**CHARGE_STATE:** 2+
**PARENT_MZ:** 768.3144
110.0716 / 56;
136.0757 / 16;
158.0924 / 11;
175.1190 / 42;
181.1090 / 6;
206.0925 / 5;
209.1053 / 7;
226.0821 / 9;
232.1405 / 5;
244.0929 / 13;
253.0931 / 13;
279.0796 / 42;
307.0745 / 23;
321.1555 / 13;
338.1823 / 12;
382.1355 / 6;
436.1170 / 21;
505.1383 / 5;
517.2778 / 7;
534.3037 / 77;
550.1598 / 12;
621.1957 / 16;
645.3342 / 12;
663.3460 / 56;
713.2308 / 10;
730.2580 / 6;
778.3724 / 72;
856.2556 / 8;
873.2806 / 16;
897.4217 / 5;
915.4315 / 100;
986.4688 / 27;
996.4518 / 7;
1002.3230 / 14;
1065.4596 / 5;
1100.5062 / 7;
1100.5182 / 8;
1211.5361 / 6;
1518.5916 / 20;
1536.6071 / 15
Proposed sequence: C(pyrocam)YENAHDEPVYR (confidence 75%)
Peak labels: 110.0716 = imm(H), 136.0757 = imm(Y), 158.0924 = y1-NH3, 175.1190 = y1, 181.1090 = int AH-CO, 209.1053 = int AH, 226.0821 = int EN-H2O, 244.0929 = int EN, 253.0931 = int HD, 279.0796 = a2, 307.0745 = b2, 321.1555 = y2-NH3, 338.1823 = y2, 382.1355 = int HDE, 436.1170 = b3, 517.2778 = y4-NH3, 534.3037 = y4, 550.1598 = b4, 621.1957 = b5, 645.3342 = y5-H2O, 663.3460 = y5, 778.3724 = y6, 856.2556 = b7-NH3, 873.2806 = b7, 897.4217 = y7-H2O, 915.4315 = y7, 986.4688 = y8, 1002.3230 = b8, 1100.5062 = y9, 1211.5361 = y10-H2O

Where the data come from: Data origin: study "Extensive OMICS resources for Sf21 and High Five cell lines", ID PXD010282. The study's record names Spodoptera frugiperda and Trichoplusia ni. Experimental condition: strain: Sf21; material: cells; extract: tryptic peptides, high pH reversed-phase prefractionated; method: MaxQuant Andromeda peak list, HCD FTMS. Proteins were cut into peptides with trypsin. Fragments with a clear isotope pattern were recalculated as singly charged ions.